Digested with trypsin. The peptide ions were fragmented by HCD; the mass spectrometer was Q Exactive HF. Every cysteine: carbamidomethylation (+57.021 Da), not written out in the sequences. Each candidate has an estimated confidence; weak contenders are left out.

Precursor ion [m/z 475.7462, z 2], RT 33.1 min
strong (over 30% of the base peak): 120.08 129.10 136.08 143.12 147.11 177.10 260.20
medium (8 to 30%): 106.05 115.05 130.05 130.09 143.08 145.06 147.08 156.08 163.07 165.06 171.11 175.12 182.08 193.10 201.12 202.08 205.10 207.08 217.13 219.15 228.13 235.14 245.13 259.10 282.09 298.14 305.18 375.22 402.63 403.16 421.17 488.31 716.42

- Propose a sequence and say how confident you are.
  * M[Oxidation]SDLLDLK | very high, 99%

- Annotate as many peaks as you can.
  - y1-H2O, 129.10
- y1-NH3, 130.09
- y1, 147.11
- a2, 207.08
- y2, 260.20
- y3, 375.22
- y4, 488.31
- y6, 716.42

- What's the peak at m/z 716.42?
  m/z 716.42 corresponds to y6, i.e. the last 6 residues (DLLDLK), charge 1+.